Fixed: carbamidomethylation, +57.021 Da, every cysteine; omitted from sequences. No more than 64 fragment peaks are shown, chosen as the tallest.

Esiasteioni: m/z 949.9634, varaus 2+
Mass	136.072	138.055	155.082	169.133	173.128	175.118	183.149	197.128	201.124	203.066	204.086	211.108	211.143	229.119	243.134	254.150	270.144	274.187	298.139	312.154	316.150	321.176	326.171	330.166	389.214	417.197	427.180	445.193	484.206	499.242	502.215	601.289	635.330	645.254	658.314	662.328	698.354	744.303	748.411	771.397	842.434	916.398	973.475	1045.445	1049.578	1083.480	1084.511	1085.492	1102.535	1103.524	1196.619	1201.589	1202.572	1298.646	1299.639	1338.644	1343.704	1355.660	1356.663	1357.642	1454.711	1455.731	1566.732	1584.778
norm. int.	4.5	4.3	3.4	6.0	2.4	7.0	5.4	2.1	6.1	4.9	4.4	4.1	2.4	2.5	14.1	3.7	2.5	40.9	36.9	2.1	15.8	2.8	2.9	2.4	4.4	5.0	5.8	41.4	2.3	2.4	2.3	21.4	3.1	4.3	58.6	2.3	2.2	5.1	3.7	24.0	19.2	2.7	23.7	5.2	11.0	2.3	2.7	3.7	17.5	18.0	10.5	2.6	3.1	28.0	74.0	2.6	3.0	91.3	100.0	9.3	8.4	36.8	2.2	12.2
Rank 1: DSIEVGPVEMALGPDDVR (99%)
Formula: C80H131N21O30S
Theoretical neutral mass: 1897.9091 Da
Precursor mass error: +1.6 ppm
Protein match: BZIP transcription factor (SMACR_01486, A0A8S8ZRY2)
Observed mass: 1897.912 Da
Stretches of unproven order: D1-S2, G6-P7, V8-E9, G13-D15
Fragment ions: 1356.663 y13 iso1; 1355.660 y13; 658.314 y6; 445.193 b4; 274.187 y2; 298.139 b3-H2O; 771.397 y7; 973.475 y9; 842.434 y8; 316.150 b3; 243.134 IE internal; 175.118 y1; 201.124 SI internal; 169.133 PV-CO internal; 427.180 b4-H2O; 417.197 a4; 203.066 b2; 389.214 y3; 211.108 EV-H2O internal; 254.150 VGP internal; 1085.492 y10-NH3; 155.082 GP internal; 326.171 PVE internal; 1084.511 y10-H2O; 1338.644 y13-NH3; 1201.589 y11; 229.119 EV internal; 173.128 SI-CO internal; 330.166 SIE internal; 1566.732 y15-NH3; 312.154 SIE-H2O internal; 197.128 PV internal

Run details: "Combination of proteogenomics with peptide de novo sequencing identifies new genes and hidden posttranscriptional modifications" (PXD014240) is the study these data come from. Sample from Sordaria macrospora. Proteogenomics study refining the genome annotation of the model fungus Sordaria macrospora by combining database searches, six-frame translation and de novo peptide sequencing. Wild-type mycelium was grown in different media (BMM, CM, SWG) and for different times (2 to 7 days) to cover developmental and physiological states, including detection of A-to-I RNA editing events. Recorded for this sample: strain: R19027 (wild type); genotype: wild type; genome: PRJNA391581; material: mycelium; time: 7 days; medium: BMM liquid medium; method: trypsin digestion, pH 8. Enzyme used for proteolysis: trypsin.